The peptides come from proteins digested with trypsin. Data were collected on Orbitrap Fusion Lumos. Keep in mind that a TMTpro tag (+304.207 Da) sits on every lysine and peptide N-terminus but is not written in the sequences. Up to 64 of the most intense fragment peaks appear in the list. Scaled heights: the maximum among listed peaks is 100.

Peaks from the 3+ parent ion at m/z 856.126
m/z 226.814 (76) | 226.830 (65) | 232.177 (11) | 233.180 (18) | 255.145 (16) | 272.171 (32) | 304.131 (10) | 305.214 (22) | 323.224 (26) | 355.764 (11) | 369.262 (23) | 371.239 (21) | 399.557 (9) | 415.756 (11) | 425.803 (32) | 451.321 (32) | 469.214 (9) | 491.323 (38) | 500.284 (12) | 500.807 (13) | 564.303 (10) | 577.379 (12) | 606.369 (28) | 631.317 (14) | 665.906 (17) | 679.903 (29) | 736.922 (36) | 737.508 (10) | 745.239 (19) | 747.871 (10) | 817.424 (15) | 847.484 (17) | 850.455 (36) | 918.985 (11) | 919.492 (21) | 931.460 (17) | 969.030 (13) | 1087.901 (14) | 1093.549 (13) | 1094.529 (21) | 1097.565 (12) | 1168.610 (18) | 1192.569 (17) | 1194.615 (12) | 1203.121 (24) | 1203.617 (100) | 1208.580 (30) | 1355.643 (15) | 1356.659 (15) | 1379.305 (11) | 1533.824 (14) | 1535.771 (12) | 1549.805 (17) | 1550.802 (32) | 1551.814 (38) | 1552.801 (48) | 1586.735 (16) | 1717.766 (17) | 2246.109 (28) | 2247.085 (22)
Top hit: KLMTEFNYNSVMQ[+0.9840]VPR, firm, 99%
Mods: deamidation on Q13
Formula: C102[13C]14H186N24[15N]4O32S2
Calculated mass: 2565.3580 Da
Intensity explained: 36%
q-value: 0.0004
Precursor neutral mass: 2565.356 Da
Identified fragments:
- y2-NH3, 255.145
- y2, 272.171
- cleaved tag, 305.214
- b1++, 369.262
- y3, 371.239
- b2++, 425.803
- b3++, 491.323
- y4, 500.284
- b5++, 606.369
- y5, 631.317
- b6++, 679.903
- b7++, 736.922
- b1, 737.508
- y7, 817.424
- prec-NH3+++, 850.455
- b10++, 918.985
- b10++ M+1, 919.492
- y8, 931.460
- y9, 1094.529
- y10, 1208.580
- y11, 1355.643